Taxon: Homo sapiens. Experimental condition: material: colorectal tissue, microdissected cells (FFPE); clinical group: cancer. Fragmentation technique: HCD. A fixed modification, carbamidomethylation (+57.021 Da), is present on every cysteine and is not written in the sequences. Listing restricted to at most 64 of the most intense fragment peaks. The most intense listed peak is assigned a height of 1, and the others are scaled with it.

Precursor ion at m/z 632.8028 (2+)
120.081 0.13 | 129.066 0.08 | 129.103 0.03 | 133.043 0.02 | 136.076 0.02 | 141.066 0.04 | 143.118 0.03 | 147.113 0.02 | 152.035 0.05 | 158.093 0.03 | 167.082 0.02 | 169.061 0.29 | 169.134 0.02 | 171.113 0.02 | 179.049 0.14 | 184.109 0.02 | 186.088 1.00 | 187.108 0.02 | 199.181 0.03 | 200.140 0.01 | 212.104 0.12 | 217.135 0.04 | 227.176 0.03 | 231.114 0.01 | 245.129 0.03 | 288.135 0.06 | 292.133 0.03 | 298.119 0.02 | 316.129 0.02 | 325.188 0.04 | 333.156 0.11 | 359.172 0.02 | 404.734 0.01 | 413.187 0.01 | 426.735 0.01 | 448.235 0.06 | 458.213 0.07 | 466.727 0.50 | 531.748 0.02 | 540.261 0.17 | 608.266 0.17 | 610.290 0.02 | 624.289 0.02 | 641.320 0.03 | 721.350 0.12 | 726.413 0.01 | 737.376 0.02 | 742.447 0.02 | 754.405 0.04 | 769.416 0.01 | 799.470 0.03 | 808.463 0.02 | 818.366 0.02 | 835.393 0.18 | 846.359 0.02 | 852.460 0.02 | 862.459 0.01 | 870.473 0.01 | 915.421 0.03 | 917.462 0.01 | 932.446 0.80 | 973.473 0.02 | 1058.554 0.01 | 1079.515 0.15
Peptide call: GQFPNLCRLC
Assignment confidence: 0.99
Other candidates: none found
Modified residues: only the fixed ones
Molecular formula: C53H85N17O15S2
Theoretical neutral mass: 1263.5852 Da
Mass error: +4.6 ppm
Backbone bonds with an ion: 8 of 9
From protein: Lactotransferrin (LTF, P02788)
Protein positions: 183-192
Measured neutral mass: 1263.591 Da
Assigned peaks:
186.088: b2+
932.446: y7+
466.727: y7++
169.061: b2-NH3+
835.393: y6+
540.261: y8++
608.266: y4+
1079.515: y8+
179.049: y1+
120.081: imm(F)
721.350: y5+
212.104: int(PN)
333.156: b3+
458.213: y7-NH3++
448.235: y3+
217.135: int(FP-CO)
325.188: int(PNL)
754.405: int(PNLCRL)
292.133: y2+
641.320: int(PNLCR)
245.129: int(FP)
915.421: y7-NH3+
158.093: a2+
133.043: imm(C(cam))
316.129: b3-NH3+
531.748: y8-NH3++
624.289: precursor-NH3++
818.366: y6-NH3+
184.109: int(PN-CO)
973.473: b8+
359.172: int(FPN)
413.187: b4-NH3+